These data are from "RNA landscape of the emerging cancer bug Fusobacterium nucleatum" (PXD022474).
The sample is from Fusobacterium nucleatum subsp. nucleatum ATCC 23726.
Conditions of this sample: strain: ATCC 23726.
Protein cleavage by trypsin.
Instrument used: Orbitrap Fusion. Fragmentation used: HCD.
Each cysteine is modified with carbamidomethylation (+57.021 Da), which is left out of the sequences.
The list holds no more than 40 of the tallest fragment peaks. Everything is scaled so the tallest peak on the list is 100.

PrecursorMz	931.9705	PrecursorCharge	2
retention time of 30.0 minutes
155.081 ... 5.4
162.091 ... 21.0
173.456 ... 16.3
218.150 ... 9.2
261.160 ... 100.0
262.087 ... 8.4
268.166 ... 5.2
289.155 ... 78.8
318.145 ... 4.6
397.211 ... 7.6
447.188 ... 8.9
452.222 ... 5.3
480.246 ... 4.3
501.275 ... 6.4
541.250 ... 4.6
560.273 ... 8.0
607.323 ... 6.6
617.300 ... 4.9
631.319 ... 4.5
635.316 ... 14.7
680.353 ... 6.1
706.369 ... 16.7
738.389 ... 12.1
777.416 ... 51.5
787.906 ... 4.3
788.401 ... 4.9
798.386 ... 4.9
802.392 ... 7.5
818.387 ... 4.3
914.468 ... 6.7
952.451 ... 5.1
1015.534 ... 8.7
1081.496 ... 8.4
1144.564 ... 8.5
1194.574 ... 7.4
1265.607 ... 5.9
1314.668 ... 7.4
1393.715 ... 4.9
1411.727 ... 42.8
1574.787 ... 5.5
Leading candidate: [Delta:H(2)C(2)]-VYYPGLETHPGYEIAK, probability 0.80; anything else, probability 0.20
Peak identities:
155.08 internal-PG
218.15 y2
261.16 a2
268.17 internal-PGL
289.16 b2
318.15 internal-YPG
397.21 internal-PGLE
447.19 internal-PGYE
452.22 b3
560.27 internal-PGYEI
635.32 internal-PGLETH
680.35 y6
706.37 y13 2+
777.42 y7
787.91 y14 2+
788.40 y14 2+ M+1
914.47 y8
1015.53 y9
1144.56 y10
1314.67 y12
1393.72 y13-H2O
1411.73 y13
1574.79 y14